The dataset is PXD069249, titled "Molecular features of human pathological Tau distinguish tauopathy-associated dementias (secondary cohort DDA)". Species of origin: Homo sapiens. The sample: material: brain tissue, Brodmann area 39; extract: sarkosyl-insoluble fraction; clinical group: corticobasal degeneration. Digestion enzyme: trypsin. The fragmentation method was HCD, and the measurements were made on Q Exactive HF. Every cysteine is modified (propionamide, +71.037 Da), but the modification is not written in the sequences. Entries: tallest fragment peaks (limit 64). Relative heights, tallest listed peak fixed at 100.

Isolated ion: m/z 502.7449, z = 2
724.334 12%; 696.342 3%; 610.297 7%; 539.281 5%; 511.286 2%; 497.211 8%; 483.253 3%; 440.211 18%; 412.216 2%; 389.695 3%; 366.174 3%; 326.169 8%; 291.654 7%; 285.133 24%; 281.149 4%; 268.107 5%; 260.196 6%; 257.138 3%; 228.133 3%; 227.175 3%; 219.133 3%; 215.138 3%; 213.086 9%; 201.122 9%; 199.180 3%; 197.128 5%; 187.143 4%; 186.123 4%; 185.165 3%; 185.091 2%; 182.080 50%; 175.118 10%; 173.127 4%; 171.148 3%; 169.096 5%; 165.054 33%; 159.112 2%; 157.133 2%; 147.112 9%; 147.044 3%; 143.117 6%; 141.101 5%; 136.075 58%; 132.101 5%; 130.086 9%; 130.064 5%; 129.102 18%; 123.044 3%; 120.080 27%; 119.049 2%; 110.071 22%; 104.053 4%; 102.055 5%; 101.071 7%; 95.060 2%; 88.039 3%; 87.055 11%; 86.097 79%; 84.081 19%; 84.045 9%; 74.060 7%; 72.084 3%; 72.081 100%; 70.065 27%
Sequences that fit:
#1 FHPDINVY - 95%
Molecular formula: C48H65N11O13
Calculated monoisotopic mass: 1003.4763 Da
Mass error: -1.1 ppm
Cleavages seen: 5 of 7
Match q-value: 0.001
Source protein: Versican core protein (VCAN, P13611)
Residues: 1318-1325
Specificity: one end was not made by the enzyme
Interpreted peaks: {"70.065": "imm P", "72.081": "imm V", "86.097": "imm L/I", "87.055": "imm N", "88.039": "imm D", "110.071": "imm H", "120.080": "imm F", "136.075": "imm Y", "182.080": "y1", "185.091": "internal PD-CO", "213.086": "internal PD", "228.133": "internal IN", "257.138": "a2", "281.149": "y2", "285.133": "b2", "326.169": "internal PDI", "440.211": "internal PDIN", "497.211": "b4", "539.281": "internal PDINV", "610.297": "b5", "696.342": "a6", "724.334": "b6"}